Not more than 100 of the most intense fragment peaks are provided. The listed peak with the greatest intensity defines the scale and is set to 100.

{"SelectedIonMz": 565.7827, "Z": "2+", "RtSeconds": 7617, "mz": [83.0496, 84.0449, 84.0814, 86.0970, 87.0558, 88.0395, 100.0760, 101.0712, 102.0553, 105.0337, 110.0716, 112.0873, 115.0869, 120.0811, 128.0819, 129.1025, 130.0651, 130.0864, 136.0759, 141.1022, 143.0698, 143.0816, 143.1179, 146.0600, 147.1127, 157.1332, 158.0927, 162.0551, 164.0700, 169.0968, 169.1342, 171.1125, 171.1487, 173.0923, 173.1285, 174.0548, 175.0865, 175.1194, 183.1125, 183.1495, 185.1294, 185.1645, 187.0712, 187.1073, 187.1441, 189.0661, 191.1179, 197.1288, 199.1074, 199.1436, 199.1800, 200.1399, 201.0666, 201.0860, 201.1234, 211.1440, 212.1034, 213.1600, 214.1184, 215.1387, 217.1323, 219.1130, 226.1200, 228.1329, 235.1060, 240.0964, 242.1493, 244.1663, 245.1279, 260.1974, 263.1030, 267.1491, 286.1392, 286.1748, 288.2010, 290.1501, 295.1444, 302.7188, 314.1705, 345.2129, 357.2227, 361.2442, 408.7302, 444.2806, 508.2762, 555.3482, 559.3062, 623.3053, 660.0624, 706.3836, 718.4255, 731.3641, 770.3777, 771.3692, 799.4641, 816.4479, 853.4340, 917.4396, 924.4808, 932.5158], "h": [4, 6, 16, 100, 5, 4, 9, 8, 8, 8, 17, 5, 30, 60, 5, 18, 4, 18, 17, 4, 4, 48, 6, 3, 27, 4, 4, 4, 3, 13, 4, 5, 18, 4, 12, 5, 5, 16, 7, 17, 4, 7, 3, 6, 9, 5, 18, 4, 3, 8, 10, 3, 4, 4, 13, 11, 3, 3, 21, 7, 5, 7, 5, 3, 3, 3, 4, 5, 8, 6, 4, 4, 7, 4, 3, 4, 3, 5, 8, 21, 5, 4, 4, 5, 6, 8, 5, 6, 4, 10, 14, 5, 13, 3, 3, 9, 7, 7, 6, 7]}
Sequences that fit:
  AAAFFDM[Oxidation]TIK [very strong, 99%]
Mods: oxidation on M7; Theoretical neutral mass: 1129.5478 Da; Share of listed intensity explained: 43%; Cleavages seen: 8 of 9; Order taken from the database: none
Fragment annotation:
y(1): 147.11
y(2): 260.20
y(3): 361.24
y(4): 508.28
y(5): 623.31
y(6): 770.38
y(7): 917.44
b(2): 143.08
b(3): 214.12
y(1)-H2O: 129.10
y(1)-NH3: 130.09
y(4)-CH4SO: 444.28
y(5)-CH4SO: 559.31
y(8)-CH4SO: 924.48
a(2): 115.09
int. AAF: 290.15
immonium K-NH3: 84.08
immonium L/I: 86.10
immonium D: 88.04
immonium F: 120.08

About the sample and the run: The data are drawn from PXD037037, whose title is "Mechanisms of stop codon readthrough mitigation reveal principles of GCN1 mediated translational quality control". Species in the dataset: Caenorhabditis elegans and Homo sapiens. Digest: trypsin. Run on Q Exactive HF, fragmented with HCD.